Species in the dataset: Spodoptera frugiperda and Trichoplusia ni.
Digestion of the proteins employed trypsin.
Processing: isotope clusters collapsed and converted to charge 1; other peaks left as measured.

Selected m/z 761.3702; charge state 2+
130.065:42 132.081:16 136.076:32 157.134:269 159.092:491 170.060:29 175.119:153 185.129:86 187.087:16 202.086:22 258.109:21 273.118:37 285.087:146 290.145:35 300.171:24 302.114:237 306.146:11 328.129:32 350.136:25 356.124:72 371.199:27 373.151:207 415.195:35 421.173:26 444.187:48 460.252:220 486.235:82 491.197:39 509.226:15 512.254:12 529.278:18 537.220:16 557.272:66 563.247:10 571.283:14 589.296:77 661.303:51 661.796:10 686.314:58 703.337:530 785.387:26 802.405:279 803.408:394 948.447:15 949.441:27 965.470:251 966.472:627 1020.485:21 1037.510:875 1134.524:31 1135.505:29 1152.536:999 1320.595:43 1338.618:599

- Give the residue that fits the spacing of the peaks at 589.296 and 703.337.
  The spacing comes out at 114.041. That corresponds to asparagine (N), residue mass 114.043.

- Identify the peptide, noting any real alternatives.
  * AIWDAYVNEGLDR: 99%

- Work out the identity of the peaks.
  {"immonium Y": 136.076, "a2": 157.134, "immonium W": 159.092, "y1": 175.119, "b2": 185.129, "y2-17": 273.118, "y2": 290.145, "int DAY": 350.136, "int WDA": 373.151, "int IWD": 415.195, "y4": 460.252, "b4": 486.235, "a5": 529.278, "b5": 557.272, "y5-18": 571.283, "y5": 589.296, "y6-17": 686.314, "y6": 703.337, "y7-17": 785.387, "y7": 802.405, "y8-17": 948.447, "y8": 965.470, "y11-17": 1320.595}